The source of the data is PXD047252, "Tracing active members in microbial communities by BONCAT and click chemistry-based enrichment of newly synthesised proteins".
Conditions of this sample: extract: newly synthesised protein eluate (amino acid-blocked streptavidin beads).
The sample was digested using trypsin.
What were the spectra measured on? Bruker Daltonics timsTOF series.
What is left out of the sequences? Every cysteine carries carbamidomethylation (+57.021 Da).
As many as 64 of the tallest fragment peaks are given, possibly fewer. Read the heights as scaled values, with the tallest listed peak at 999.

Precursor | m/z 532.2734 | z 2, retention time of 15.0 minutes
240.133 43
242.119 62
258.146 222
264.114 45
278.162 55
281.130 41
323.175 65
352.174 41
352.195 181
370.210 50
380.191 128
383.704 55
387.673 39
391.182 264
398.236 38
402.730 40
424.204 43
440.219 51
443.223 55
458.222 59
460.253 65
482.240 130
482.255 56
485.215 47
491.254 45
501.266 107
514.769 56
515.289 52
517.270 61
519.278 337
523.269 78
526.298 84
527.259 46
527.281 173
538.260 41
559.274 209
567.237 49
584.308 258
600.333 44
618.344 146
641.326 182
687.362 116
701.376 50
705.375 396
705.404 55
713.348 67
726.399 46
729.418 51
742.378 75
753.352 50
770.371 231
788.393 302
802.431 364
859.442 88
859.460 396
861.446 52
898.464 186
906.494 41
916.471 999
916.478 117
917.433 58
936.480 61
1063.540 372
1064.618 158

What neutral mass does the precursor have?
Taking the proton mass 1.00728 off the m/z and then multiplying by 2 gives 1062.532 Da.

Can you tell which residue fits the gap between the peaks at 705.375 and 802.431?
A gap of 97.056 fits proline (P), residue mass 97.053.

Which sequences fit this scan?
FGGPSVKDEK (secure)

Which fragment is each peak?
258.146 y2-H2O, 391.182 y3, 501.266 y4-H2O, 519.278 y4, 523.269 precursor-H2O++, 527.259 b6-H2O, 527.281 internal PSVKD, 600.333 y5-H2O, 618.344 y5, 687.362 y6-H2O, 705.375 y6, 788.393 b8, 802.431 y7, 859.460 y8, 898.464 y9-H2O, 916.471 y9, 917.433 b9, 1063.540 precursor

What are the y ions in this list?
y3, y4, y5, y6, y7, y8 and y9.

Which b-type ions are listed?
b8 and b9.